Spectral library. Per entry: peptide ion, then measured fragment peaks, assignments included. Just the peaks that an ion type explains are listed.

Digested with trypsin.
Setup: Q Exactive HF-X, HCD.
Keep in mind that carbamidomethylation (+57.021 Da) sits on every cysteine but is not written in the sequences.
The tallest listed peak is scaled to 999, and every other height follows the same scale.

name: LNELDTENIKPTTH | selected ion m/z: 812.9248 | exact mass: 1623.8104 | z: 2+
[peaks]
110.07 114 Imm-H
156.08 663 y1
200.14 74 a2
211.11 131 b2-NH3
215.14 119 internal EL-CO
228.14 621 b2
243.14 74 internal EL
244.10 206 internal NE
257.13 224 y2
329.19 68 a3
340.16 175 b3-NH3
357.18 999 b3
358.18 166 y3
428.26 49 internal KPTT
437.22 68 y4-H2O
453.24 64 b4-NH3
455.23 985 y4
458.23 55 internal TENI
459.21 52 internal ELDT
470.27 116 b4
472.21 103 internal NELD
565.32 59 y5-H2O
583.33 537 y5
585.29 111 b5
634.84 96 y11 2+
686.34 63 b6
690.35 93 y12-H2O 2+
696.41 110 y6
699.36 180 y12 2+
756.38 160 y13 2+
793.43 52 y7-NH3
803.92 116 prec-H2O 2+
804.41 145 prec-NH3 2+
810.46 244 y7
815.39 77 b7
929.43 78 b8
939.50 172 y8
1024.51 49 b9-H2O
1025.50 71 b9-NH3
1040.55 339 y9
1042.52 126 b9
1137.57 70 y10-H2O
1155.58 485 y10
1268.67 206 y11
1397.70 96 y12
Probability: 99%

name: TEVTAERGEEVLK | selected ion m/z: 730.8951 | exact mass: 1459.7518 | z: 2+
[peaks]
129.10 575 y1-H2O
130.09 415 y1-NH3
147.12 999 y1
185.17 290 internal VL-CO
201.13 58 internal VT
203.11 270 a2
213.16 271 internal VL
231.10 830 b2
242.19 110 y2-H2O
260.20 796 y2
330.17 186 b3
342.21 89 internal EVL
359.27 227 y3
431.22 79 b4
487.24 49 b9 2+
488.31 141 y4
551.76 323 b10 2+
566.32 117 y10 2+
601.30 109 b11 2+
615.85 452 y11 2+
674.38 55 y6
680.37 75 y12 2+
721.89 184 prec-H2O 2+
787.40 70 b7
830.49 85 y7
959.53 67 y8
973.47 157 b9
1030.57 112 y9
1102.52 661 b10
1114.60 50 y10-NH3
1131.61 265 y10
1173.59 91 a11
1201.59 824 b11
1230.68 171 y11
1286.68 135 a12
1314.67 621 b12
Probability: 99%

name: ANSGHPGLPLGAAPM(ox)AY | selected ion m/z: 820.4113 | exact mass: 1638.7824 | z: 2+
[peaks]
136.08 57 Imm-Y
219.08 38 internal M(ox)A
242.15 57 internal LGA
245.10 666 internal PM(ox)
253.12 34 y2
316.14 350 internal APM(ox)
400.16 88 y3
410.24 49 internal PLGAA
433.21 170 y4-CH4SO
439.21 62 a5
467.21 148 b5
497.21 999 y4
536.79 44 b12 2+
568.25 95 y5
572.31 48 b13 2+
694.36 41 b15 2+
734.37 311 b8
811.91 34 prec-NH3 2+
906.45 54 y9
944.51 69 b10
1001.53 53 b11
1044.57 40 a12
1054.56 35 b12-H2O
1072.57 238 b12
1115.61 113 a13
1143.61 772 b13
Probability: 99%

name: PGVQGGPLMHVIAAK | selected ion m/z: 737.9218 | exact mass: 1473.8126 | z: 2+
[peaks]
110.07 204 Imm-H
129.10 382 y1-H2O
147.12 353 y1
155.08 999 b2
186.09 247 internal QG
218.15 372 y2
226.16 236 a3
228.14 101 internal VQ
254.15 778 b3
271.18 168 y3-H2O
289.19 714 y3
354.22 142 a4
382.21 575 b4
402.28 468 y4
439.23 112 b5
487.75 711 b10 2+
496.26 108 b6
501.35 164 y5
537.29 693 b11 2+
593.83 284 b12 2+
602.84 315 y12-NH3 2+
611.35 152 y12 2+
629.35 398 b13 2+
638.41 280 y6
660.89 142 y13 2+
664.86 196 b14 2+
689.40 163 y14 2+
728.92 128 prec-H2O 2+
837.44 184 b9
974.50 223 b10
979.59 350 y9
1036.61 275 y10
1073.57 235 b11
1093.63 850 y11
1186.66 212 b12
1204.67 229 y12-NH3
1221.69 227 y12
Probability: 99%